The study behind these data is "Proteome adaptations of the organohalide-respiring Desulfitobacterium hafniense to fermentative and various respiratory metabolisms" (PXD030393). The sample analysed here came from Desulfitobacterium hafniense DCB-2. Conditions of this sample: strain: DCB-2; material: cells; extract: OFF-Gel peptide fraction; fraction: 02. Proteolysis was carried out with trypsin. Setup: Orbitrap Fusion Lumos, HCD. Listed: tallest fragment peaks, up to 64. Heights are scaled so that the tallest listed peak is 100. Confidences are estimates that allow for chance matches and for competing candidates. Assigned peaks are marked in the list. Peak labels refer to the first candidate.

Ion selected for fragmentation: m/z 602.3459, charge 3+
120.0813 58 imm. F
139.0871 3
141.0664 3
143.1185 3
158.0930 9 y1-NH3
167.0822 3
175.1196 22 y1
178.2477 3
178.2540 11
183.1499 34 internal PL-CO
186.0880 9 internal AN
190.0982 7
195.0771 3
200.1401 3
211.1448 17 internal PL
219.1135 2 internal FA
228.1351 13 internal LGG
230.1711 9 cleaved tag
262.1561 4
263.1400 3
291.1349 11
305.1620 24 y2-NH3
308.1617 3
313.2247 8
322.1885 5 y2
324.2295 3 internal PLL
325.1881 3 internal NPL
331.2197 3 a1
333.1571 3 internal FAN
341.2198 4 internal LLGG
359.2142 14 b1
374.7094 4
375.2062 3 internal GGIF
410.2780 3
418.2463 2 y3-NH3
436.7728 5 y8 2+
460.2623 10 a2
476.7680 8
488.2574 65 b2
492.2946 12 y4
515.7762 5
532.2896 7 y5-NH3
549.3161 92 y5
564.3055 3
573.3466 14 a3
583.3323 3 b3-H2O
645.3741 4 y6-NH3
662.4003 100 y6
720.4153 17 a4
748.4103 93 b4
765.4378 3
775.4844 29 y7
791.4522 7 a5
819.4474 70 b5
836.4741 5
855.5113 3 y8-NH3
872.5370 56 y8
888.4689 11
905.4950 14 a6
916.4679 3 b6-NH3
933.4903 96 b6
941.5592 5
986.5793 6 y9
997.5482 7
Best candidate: [TMT6plex]-EELFANPLLGGIFR, probability 99%
Theoretical neutral mass: 1804.0086 Da; Explained intensity: 89%; Bond coverage: 11 of 13; From protein: 1-acyl-sn-glycerol-3-phosphate acyltransferase (Dhaf_3386, B8G2Q4); Measured neutral mass: 1804.016 Da; Residues the ladder does not order: L3-F4, G11-I12